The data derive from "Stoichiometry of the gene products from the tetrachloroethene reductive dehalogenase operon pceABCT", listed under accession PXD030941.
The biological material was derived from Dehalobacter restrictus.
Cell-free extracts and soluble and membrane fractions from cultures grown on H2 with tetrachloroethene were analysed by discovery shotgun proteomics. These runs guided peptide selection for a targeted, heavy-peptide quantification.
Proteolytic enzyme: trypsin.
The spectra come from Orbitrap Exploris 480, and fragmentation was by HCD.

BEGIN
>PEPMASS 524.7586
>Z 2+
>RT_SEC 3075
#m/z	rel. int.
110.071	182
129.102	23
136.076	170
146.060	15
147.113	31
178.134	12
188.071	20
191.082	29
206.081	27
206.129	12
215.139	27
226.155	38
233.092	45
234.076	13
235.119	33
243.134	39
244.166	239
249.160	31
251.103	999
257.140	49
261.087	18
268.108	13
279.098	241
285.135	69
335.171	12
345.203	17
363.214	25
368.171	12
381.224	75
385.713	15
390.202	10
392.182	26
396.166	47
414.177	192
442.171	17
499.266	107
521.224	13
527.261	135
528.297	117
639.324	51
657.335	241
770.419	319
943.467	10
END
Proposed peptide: DYLEFHPK (confidence 99%)
Molecular formula: C50H69N11O14 | Monoisotopic mass: 1047.5025 Da | Cleavages seen: 6 of 7 | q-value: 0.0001 | Protein match: Glutamate dehydrogenase (GQ588_12140, A0A857DL77) | Protein positions: 289-296 | Protein's organism: Dehalobacter restrictus | Order taken from the database: D1-Y2
What each peak is: immonium H = 110.07, y1-H2O = 129.10, immonium Y = 136.08, y1 = 147.11, internal LE-CO = 215.14, y2-H2O = 226.16, internal HP = 235.12, internal LE = 243.13, y2 = 244.17, a2 = 251.10, internal FH-CO = 257.14, b2-H2O = 261.09, b2 = 279.10, internal FH = 285.14, y3-H2O = 363.21, y3 = 381.22, y6(2+) = 385.71, internal LEF = 390.20, b3 = 392.18, internal EFH-H2O = 396.17, internal EFH = 414.18, b4 = 521.22, internal LEFH = 527.26, y4 = 528.30, y5-H2O = 639.32, y5 = 657.34, y6 = 770.42